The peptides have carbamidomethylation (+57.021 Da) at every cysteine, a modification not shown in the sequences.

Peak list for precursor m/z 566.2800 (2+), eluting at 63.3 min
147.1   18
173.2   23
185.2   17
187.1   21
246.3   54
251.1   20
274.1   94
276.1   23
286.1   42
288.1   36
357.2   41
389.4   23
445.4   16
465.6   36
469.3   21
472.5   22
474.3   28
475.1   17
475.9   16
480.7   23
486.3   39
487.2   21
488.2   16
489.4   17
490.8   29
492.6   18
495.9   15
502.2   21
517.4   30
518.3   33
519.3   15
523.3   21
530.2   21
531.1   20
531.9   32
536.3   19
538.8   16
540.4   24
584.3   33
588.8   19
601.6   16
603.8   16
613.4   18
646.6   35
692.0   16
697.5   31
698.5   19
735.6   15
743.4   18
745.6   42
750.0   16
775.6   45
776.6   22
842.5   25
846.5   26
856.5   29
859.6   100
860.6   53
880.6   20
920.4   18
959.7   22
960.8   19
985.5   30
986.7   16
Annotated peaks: y1 147.1, y2 276.1, y3 389.4, y4 518.3, y5 646.6, y6 775.6, y7 846.5, y8 959.7, b1 173.2, b2 286.1, b3 357.2, b4 486.3, b6 743.4, b7 856.5, b8 985.5, y4 13C 519.3, y6 13C 776.6, b8 13C 986.7
Potential peptides:
1. (carb)-ELAEQELEK	90%
PTMs: carbamylation on the N-terminus
Calculated monoisotopic mass: 1130.5455 Da
Precursor error: -0.1 ppm
Cleavages seen: 8 of 8
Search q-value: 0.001
Species: Homo sapiens
Precursor neutral mass: 1130.545 Da
Order taken from the database: none

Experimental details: Biological source: Homo sapiens. Recorded for this sample: strain: 38HK (HPV38 E6/E7-transformed keratinocytes); material: nuclear protein extract; extract: tandem affinity purification (IgG then calmodulin). Protease: trypsin. Setup: LTQ Orbitrap Elite, CID. Fragments were measured at unit resolution, so match them within 0.5 m/z.